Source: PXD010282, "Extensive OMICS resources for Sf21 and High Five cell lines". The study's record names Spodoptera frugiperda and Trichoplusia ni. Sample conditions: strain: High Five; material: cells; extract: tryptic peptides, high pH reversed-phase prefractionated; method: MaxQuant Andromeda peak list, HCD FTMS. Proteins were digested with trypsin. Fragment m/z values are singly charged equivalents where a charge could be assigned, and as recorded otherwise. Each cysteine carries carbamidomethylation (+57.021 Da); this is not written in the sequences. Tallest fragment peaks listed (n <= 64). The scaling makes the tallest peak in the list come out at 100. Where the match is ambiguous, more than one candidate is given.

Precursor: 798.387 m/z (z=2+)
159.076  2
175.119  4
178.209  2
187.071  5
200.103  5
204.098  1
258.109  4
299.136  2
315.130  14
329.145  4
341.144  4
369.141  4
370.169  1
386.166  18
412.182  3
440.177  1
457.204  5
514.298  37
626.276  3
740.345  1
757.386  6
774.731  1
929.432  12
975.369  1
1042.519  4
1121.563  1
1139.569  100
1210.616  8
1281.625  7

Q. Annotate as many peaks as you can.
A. 159.076 is a2, 175.119 is y1, 187.071 is b2, 200.103 is int. AQ, 315.130 is b3, 341.144 is int. QDP, 369.141 is b4-NH3, 386.166 is b4, 440.177 is b5-NH3, 457.204 is b5, 514.298 is y4, 626.276 is int. PLGDQD, 757.386 is y6, 929.432 is y8, 1042.519 is y9, 1121.563 is y10-H2O, 1139.569 is y10, 1210.616 is y11

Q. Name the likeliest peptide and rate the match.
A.
1) DAQAAPLGDQDPLER	99%

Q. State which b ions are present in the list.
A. b2, b3, b4 and b5.

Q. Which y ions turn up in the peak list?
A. y1, y4, y6, y8, y9, y10 and y11.

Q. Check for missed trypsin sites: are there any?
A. None present.